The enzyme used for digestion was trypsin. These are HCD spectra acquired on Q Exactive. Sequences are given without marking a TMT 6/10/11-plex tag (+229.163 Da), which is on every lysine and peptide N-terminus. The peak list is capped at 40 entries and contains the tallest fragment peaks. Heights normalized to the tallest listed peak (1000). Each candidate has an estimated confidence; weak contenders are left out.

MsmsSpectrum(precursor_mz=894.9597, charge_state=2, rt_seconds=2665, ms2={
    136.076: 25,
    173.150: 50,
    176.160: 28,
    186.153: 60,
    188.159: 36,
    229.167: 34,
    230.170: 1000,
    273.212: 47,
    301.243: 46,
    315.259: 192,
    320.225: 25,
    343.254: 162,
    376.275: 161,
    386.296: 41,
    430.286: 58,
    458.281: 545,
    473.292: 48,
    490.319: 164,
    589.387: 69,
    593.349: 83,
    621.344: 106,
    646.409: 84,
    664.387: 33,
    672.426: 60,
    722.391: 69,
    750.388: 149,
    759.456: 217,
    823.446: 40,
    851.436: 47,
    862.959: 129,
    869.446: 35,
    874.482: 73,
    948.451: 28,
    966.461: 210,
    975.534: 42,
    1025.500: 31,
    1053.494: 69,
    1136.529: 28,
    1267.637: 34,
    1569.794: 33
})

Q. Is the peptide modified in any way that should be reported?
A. Yes, record deamidation on N6 and oxidation on M8.

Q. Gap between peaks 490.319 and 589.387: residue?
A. The residue matching the gap of 99.068 is valine (V), residue mass 99.068.

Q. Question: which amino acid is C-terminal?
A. Lysine, i.e. K.

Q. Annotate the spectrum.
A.
* 376.275 = y1 +K
* 490.319 = y2 +N
* 589.387 = y3 +V
* 343.254 = b1 +I
* 458.281 = b2 +D
* 621.344 = b3 +Y
* 750.388 = b4 +E
* 851.436 = b5 +T
* 966.461 = b6 +N(+0.98)
* 1053.494 = b7 +S
* 473.292 = y2-NH3
* 672.426 = y4-CH4SO
* 759.456 = y5-CH4SO
* 874.482 = y6-CH4SO
* 975.534 = y7-CH4SO
* 1267.637 = y9-CH4SO
* 948.451 = b6-H2O
* 1136.529 = b8-CH4SO
* 315.259 = a1
* 430.286 = a2
* 593.349 = a3
* 722.391 = a4
* 1025.500 = a7
* 862.959 = prec-CH4SO 2+
* 136.076 = imm. Y
* 230.170 = tag ion

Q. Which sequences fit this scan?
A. {"IDYETN(+0.98)SM(+15.99)VNK": "secure"}

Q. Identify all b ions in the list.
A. b1, b2, b3, b4, b5, b6 and b7.

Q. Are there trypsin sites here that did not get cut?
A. Missed cleavages: none.